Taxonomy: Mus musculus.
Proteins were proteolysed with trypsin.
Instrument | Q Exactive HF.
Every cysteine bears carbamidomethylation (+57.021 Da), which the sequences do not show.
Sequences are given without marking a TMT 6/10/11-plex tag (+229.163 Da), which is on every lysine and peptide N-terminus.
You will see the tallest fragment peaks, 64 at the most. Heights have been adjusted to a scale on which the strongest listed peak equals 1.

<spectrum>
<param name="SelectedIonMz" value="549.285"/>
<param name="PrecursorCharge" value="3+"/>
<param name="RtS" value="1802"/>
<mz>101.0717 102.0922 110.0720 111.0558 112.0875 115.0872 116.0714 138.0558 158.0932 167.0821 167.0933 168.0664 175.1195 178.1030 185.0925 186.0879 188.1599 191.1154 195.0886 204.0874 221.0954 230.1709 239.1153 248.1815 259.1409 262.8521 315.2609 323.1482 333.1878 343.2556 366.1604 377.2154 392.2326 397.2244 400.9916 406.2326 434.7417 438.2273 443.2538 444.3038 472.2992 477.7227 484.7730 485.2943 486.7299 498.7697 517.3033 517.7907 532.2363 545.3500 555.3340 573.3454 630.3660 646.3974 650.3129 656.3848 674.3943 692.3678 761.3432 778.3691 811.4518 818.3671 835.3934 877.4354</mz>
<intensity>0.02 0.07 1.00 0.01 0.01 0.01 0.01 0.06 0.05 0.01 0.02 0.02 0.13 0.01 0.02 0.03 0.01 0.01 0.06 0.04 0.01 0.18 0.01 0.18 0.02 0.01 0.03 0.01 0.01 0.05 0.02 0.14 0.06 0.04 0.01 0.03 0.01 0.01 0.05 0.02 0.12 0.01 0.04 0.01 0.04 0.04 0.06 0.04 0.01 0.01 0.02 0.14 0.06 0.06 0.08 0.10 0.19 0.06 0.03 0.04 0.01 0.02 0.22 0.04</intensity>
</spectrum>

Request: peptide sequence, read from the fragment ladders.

Converting the precursor at m/z 549.285 (3+) to neutral mass gives 1644.833 Da.

y series read C-terminus first; origin at water plus a proton (19.018):
y1 175.1195: +156.1017 = R
y3 377.2154: +202.0959 = a gap that may be A + M, or T + T (this step gives no order)
y(n) 650.3129: +273.0975 = a gap that may be C(+57.02) + L/I, or S + W (this step gives no order)
y(n) 778.3691: +128.0562 = Q
y(n) 835.3934: +57.0243 = G
MH+ - last y ion: 810.45 = an unread stretch

Here is the b series, read from the N-terminus and starting from a proton (1.007):
b1 343.2556: +342.2483 = L/I with the terminal +229.16
b2 472.2992: +129.0436 = E
b3 573.3454: +101.0462 = T
b4 674.3943: +101.0489 = T
b5 811.4518: +137.0575 = H

These steps get as far as LETTHGQ[273.0975 Da][202.0959 Da]R, leaving the gaps open. Leu and Ile weigh the same, so both are written L.

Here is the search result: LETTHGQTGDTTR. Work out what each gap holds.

273.0975 Da is TGD, whose residues add up to 273.096.
202.0959 Da is TT, whose residues add up to 202.095.
Its calculated mass is 1644.827 Da, and the precursor gives 1644.833.

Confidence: 99%
Ion assignments: [(101.07, "imm Q"), (110.07, "imm H"), (112.09, "imm R-17"), (158.09, "y1-17"), (167.09, "internal HG-28"), (175.12, "y1"), (186.09, "internal GQ"), (195.09, "internal HG"), (230.17, "intact tag"), (239.12, "internal TH"), (259.14, "y2-17"), (315.26, "a1"), (323.15, "internal HGQ"), (343.26, "b1"), (377.22, "y3"), (397.22, "b5-18(2+)"), (406.23, "b5(2+)"), (434.74, "b6(2+)"), (444.30, "a2"), (472.30, "b2"), (477.72, "y9-18(2+)"), (486.73, "y9(2+)"), (498.77, "b7(2+)"), (532.24, "y5-17"), (545.35, "a3"), (555.33, "b3-18"), (573.35, "b3"), (646.40, "a4"), (650.31, "y6"), (656.38, "b4-18"), (674.39, "b4"), (761.34, "y7-17"), (778.37, "y7"), (811.45, "b5"), (818.37, "y8-17"), (835.39, "y8")]